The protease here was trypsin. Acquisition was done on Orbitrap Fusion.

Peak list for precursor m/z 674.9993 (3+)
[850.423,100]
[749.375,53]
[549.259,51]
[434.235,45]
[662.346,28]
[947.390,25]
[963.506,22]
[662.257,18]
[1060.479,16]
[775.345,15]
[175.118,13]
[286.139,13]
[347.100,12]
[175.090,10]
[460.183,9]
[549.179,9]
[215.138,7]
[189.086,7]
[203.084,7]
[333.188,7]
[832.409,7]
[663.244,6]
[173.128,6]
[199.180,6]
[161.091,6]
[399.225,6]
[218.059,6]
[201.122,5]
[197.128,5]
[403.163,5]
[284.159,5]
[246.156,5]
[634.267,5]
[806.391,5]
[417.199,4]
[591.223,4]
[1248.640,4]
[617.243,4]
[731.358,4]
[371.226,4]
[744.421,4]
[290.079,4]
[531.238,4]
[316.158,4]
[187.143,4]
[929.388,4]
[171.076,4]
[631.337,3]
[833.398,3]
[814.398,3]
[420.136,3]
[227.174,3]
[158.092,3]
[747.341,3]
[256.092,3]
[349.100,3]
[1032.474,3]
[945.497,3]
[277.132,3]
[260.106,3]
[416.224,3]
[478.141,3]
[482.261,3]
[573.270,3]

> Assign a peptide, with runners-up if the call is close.
AMGC(+57.02)EIIGDIITSLDTSAR
Estimated probability: 0.99
Lower-ranked matches: none found

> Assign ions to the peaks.
  850.423 y8+
  749.375 y7+
  549.259 y5+
  434.235 y4+
  662.346 y6+
  947.390 b9+
  963.506 y9+
  662.257 b6+
  1060.479 b10+
  775.345 b7+
  175.118 y1+
  286.139 internal IGD
  347.100 internal GC(+57.02)E
  175.090 a2+
  460.183 internal GC(+57.02)EI
  549.179 b5+
  215.138 internal IT
  189.086 internal TS
  203.084 b2+
  333.188 y3+
  832.409 y8-H2O+
  173.128 internal SL-CO
  199.180 internal II-CO
  161.091 internal TS-CO
  399.225 internal IIGD
  218.059 internal GC(+57.02)
  201.122 internal SL
  197.128 internal IT-H2O
  403.163 internal C(+57.02)EI
  246.156 y2+
  634.267 a6+
  417.199 y8-NH3++
  1248.640 y12+
  290.079 internal C(+57.02)E
  316.158 y3-NH3+
  187.143 internal IT-CO
  929.388 b9-H2O+
  171.076 internal TS-H2O
  833.398 y8-NH3+
  420.136 b4+
  227.174 internal II
  158.092 y1-NH3+
  349.100 internal MGC(+57.02)
  945.497 y9-H2O+
  260.106 b3+
  416.224 y4-H2O+
  478.141 internal MGC(+57.02)E
  482.261 y9++

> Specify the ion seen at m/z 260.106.
The ion b3+ gives the peak at m/z 260.106; it corresponds to the first 3 residues (AMG), charge 1+.